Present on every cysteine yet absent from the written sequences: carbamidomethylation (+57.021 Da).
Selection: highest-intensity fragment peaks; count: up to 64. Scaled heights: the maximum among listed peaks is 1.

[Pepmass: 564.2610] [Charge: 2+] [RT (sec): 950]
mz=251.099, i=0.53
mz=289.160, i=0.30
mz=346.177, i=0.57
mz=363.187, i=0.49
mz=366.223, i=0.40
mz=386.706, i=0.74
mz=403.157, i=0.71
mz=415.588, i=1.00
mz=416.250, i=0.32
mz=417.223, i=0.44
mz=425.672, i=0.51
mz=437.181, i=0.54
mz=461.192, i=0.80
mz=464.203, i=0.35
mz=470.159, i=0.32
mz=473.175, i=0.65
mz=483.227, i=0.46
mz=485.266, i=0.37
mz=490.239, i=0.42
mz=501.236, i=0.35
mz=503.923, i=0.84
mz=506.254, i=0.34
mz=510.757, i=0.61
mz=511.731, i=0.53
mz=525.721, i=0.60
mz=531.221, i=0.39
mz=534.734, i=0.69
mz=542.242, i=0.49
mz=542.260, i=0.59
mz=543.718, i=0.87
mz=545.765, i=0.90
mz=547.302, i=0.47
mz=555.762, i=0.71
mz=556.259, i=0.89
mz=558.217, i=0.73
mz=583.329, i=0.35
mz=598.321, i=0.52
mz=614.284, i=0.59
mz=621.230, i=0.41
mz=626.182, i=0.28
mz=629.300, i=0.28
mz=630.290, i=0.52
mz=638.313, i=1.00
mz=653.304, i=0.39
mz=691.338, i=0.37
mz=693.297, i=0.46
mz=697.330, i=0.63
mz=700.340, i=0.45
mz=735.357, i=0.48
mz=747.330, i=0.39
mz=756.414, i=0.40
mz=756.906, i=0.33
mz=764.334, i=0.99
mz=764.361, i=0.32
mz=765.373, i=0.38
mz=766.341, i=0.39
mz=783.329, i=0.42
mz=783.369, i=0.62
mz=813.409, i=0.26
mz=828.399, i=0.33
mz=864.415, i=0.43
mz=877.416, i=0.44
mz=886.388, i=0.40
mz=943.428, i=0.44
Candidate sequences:
#1 YSLAEM[Oxidation]GANR | probable, 90%
PTMs: oxidation on M6
Theoretical neutral mass: 1126.5077 Da
Bond coverage: 5 of 9
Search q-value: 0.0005
Species: Brucella abortus
Neutral mass: 1126.507 Da
Order taken from the database: Y1-S2, E5-M6, G7-A8, N9-R10
Ions assigned: 251.099 = b2; 289.160 = y2; 346.177 = b3-H2O; 417.223 = y4; 629.300 = y6-CH4SO; 693.297 = y6; 700.340 = y7-CH4SO; 764.334 = y7; 877.416 = y8

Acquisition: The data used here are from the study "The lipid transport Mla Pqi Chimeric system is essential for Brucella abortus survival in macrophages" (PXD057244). Species sampled: Brucella abortus. Conditions of this sample: material: cell lysate; extract: Strep-tag affinity pull-down of MpcA (MagStrep XT beads). Enzymatic digestion was performed using trypsin. Source instrument: timsTOF Pro.